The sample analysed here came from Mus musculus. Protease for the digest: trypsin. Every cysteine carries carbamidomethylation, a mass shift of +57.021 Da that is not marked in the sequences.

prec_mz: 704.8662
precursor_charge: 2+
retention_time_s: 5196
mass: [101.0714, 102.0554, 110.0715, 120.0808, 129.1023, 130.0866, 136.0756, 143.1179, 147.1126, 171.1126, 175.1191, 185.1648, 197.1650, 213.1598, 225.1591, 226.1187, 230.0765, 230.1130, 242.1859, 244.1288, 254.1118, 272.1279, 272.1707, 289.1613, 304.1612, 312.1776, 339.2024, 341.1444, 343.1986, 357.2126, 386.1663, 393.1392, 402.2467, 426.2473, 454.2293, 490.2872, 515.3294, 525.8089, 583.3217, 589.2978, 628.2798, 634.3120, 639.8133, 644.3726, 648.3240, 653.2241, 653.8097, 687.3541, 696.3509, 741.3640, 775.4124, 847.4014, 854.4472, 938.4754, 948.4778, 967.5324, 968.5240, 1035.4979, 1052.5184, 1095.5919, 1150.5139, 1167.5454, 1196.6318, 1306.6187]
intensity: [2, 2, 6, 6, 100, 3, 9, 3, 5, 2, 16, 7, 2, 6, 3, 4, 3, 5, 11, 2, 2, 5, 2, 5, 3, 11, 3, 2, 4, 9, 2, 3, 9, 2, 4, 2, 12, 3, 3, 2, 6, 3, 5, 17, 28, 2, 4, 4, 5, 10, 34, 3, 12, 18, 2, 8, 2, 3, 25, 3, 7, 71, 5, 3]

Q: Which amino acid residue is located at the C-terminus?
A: Arginine, symbol R.

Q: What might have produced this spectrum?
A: LKDNYMEILNR
Match probability: 0.99

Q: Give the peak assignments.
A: 175.1191 y1, 289.1613 y2, 402.2467 y3, 515.3294 y4, 644.3726 y5, 775.4124 y6, 938.4754 y7, 1052.5184 y8, 1167.5454 y9, 648.3240 y10²⁺, 242.1859 b2, 357.2126 b3, 1035.4979 y8-NH3, 1150.5139 y9-NH3, 639.8133 y10-NH3²⁺, 225.1591 b2-NH3, 339.2024 b3-H2O, 454.2293 b4-NH3, 696.3509 precursor-NH3²⁺, 230.0765 int. DN, 244.1288 int. KD, 393.1392 int. DNY, 102.0554 imm. E, 136.0756 imm. Y